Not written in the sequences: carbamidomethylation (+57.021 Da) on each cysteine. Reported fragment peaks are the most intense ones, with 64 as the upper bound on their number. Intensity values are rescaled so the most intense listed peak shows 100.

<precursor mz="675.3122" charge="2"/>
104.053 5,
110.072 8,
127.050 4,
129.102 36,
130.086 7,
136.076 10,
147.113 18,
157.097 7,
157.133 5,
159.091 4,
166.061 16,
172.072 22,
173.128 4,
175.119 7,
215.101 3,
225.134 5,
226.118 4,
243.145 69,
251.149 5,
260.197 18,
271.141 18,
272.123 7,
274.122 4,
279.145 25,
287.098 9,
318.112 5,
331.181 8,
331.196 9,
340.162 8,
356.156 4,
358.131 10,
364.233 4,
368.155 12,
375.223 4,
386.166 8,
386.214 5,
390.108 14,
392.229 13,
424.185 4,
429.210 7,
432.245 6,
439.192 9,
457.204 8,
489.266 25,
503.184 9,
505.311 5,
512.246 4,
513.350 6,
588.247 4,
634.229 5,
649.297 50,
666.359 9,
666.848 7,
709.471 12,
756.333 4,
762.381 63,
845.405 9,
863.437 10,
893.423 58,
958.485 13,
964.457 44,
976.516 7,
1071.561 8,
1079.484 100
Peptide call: GGGVDAMLCGGDIK - 0.99
Modified residues: only the fixed ones
Monoisotopic mass: 1348.6115 Da
Mass error: -1.2 ppm
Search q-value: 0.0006
Neutral mass: 1348.610 Da
Cleavage: one end was not made by the enzyme
Order taken from the database: none
Marked peaks:
104.053 5 immonium M,
110.072 8 none,
127.050 4 none,
129.102 36 y1-H2O,
130.086 7 y1-NH3,
136.076 10 none,
147.113 18 y1,
157.097 7 GV internal,
157.133 5 none,
159.091 4 none,
166.061 16 none,
172.072 22 b3,
173.128 4 none,
175.119 7 none,
215.101 3 VD internal,
225.134 5 none,
226.118 4 none,
243.145 69 a4,
251.149 5 none,
260.197 18 y2,
271.141 18 b4,
272.123 7 GVD internal,
274.122 4 LC internal,
279.145 25 none,
287.098 9 none,
318.112 5 DAM internal,
331.181 8 none,
331.196 9 none,
340.162 8 none,
356.156 4 none,
358.131 10 none,
364.233 4 none,
368.155 12 b5-H2O,
375.223 4 y3,
386.166 8 b5,
386.214 5 none,
390.108 14 CGGD internal,
392.229 13 none,
424.185 4 none,
429.210 7 a6,
432.245 6 y4,
439.192 9 b6-H2O,
457.204 8 b6,
489.266 25 y5,
503.184 9 none,
505.311 5 none,
512.246 4 none,
513.350 6 none,
588.247 4 b7,
634.229 5 none,
649.297 50 y6,
666.359 9 none,
666.848 7 none,
709.471 12 none,
756.333 4 none,
762.381 63 y7,
845.405 9 none,
863.437 10 none,
893.423 58 y8,
958.485 13 none,
964.457 44 y9,
976.516 7 none,
1071.561 8 none,
1079.484 100 y10

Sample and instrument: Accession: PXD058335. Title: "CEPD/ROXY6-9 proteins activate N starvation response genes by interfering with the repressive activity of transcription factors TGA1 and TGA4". Sample origin: Arabidopsis thaliana. Recorded for this sample: strain: Col-0; material: root; treatment: biotin 150 µM, 1 h; extract: streptavidin pull-down of biotinylated proteins. The proteins had been digested by trypsin. Analysis was carried out on Q Exactive HF. The peak lists were processed by MaxQuant, which moves fragments of known charge to their 1+ m/z.